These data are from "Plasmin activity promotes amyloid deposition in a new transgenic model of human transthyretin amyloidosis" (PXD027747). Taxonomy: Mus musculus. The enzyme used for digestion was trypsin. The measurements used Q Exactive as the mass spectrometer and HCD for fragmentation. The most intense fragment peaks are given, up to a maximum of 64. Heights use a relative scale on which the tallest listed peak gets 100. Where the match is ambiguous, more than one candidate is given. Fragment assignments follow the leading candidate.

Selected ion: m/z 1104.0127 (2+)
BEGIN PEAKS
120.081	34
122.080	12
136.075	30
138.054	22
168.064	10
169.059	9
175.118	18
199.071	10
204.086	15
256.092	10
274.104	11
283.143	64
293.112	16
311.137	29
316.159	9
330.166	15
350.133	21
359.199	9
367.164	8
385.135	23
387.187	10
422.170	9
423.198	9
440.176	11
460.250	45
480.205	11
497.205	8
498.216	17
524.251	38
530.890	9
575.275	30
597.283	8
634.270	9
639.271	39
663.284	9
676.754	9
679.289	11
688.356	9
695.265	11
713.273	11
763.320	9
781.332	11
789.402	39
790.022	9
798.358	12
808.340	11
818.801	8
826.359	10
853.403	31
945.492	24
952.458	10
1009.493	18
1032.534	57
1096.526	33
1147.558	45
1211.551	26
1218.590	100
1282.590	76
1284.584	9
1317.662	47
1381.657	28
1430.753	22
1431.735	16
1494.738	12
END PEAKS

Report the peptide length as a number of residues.
Length: 20 residues.

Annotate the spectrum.
- y(1), 175.118
- y(3), 423.198
- y(4), 524.251
- y(5), 639.271
- y(7), 853.403
- y(9), 1009.493
- y(10), 1096.526
- y(11), 1211.551
- y(12), 1282.590
- y(13), 1381.657
- y(14), 1494.738
- b(2), 311.137
- b(3), 440.176
- b(4), 497.205
- b(6), 713.273
- b(7), 826.359
- y(3)-CH4SO, 359.199
- y(4)-CH4SO, 460.250
- y(5)-CH4SO, 575.275
- y(6)-CH4SO, 688.356
- y(7)-CH4SO, 789.402
- y(9)-CH4SO, 945.492
- y(11)-CH4SO, 1147.558
- y(12)-CH4SO, 1218.590
- y(13)-CH4SO, 1317.662
- b(3)-H2O, 422.170
- b(6)-H2O, 695.265
- b(7)-H2O, 808.340
- a(2), 283.143
- a(7), 798.358
- internal EGS-H2O, 256.092
- internal EGS, 274.104
- internal YE, 293.112
- internal SEL, 330.166
- internal YEG, 350.133
- internal GSEL, 387.187
- imm. F, 120.081
- imm. Y, 136.075

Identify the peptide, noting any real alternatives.
FYEGSELVADSGVTIDTTM[Oxidation]R
Conf.: 0.99
Not ruled out: -